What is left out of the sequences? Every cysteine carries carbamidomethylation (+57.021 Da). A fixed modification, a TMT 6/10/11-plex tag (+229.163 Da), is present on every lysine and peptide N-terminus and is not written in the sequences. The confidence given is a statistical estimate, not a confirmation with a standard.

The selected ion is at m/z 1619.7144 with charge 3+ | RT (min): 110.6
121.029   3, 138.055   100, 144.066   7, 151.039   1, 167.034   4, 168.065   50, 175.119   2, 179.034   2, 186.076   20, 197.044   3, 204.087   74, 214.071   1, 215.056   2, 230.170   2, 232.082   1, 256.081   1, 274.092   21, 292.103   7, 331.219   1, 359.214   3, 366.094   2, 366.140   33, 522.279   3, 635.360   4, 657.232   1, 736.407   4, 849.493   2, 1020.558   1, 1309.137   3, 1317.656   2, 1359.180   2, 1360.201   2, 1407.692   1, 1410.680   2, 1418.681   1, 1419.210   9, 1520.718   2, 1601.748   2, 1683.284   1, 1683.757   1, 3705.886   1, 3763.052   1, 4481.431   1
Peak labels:
mz,ion
138.06,oxonium HexNAc fragment
144.07,oxonium HexNAc fragment
168.07,oxonium HexNAc-2H2O
175.12,y1+
186.08,oxonium HexNAc-H2O
204.09,oxonium HexNAc
230.17,cleaved tag
331.22,a1+
359.21,b1+
366.14,oxonium HexHexNAc
522.28,b2+
635.36,b3+
736.41,b4+
849.49,b5+
1020.56,b7+
1317.66,Y0++
1419.21,Y1++
Top candidate: EYLTIGNQCVYNSSFLNVQR carrying about 2223 Da of N-glycan of unsettled composition [90%]
Neutral mass: 4856.121 Da

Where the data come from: Organism: Canis lupus familiaris. Cerebrospinal fluid proteomes of healthy dogs, dogs with idiopathic epilepsy with or without antiepileptic medication, and dogs with seizures due to structural brain abnormalities were compared. Individual samples were TMT-labelled and multiplexed with a pooled internal standard. The sample: material: cerebrospinal fluid. Proteins were cut into peptides with trypsin. The instrument was Q Exactive Plus.